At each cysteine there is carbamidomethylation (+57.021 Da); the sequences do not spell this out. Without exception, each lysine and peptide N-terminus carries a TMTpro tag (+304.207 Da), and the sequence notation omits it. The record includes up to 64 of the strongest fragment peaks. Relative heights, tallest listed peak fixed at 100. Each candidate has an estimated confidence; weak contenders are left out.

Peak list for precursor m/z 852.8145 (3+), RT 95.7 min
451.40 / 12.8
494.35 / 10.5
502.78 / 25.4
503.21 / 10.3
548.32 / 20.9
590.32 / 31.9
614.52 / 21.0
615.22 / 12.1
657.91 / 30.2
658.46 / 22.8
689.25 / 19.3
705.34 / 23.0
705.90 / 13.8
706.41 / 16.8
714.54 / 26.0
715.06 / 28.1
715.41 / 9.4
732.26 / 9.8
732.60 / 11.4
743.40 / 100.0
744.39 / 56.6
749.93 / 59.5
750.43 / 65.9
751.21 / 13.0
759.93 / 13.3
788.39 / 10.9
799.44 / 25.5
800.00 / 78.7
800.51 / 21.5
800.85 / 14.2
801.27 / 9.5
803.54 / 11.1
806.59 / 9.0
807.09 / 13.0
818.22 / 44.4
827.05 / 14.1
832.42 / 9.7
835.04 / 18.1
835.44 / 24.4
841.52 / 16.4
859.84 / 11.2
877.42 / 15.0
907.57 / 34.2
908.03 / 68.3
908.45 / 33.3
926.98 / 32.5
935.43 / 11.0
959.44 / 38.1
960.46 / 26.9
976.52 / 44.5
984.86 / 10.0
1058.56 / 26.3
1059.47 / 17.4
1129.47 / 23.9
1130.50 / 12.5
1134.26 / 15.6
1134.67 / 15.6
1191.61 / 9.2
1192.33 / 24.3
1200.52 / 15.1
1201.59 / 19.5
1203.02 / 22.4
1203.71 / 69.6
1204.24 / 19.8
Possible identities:
1) RLLGLEGALSLAVTDPIQDDR (near certain, 99%)
Monoisotopic mass: 2555.4244 Da
Share of listed intensity explained: 39%
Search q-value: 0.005
Source protein: Glutathione S-transferase domain protein (KY5_7804c, A0A291QMN9)
Position in protein: 64-84
Species: Streptomyces formicae
Measured neutral mass: 2555.422 Da
Order taken from the database: R1-L3, G4-L9, T14-D15, P16-D19
Ions assigned: 743.40 (y6); 800.00 (b13++); 908.03 (b15++); 750.43 (b12++); 744.39 (y6 isotope); 959.44 (y8); 657.91 (b10++); 960.46 (y8 isotope); 1058.56 (y9); 714.54 (b11++); 1129.47 (y10); 614.52 (b9++); 1059.47 (y9 isotope); 1134.26 (b19++); 1130.50 (y10 isotope); 935.43 (y18++); 1191.61 (b20++)

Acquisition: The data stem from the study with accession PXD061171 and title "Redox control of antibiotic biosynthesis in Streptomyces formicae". Source species: Streptomyces formicae. Recorded for this sample: material: whole-cell biomass; medium: SFM agar; time: 5 days growth. The peptides result from digestion with trypsin. The peptide ions were fragmented by CID; the mass spectrometer was Orbitrap Eclipse. Fragment masses are of low resolution, good to about 0.5 m/z.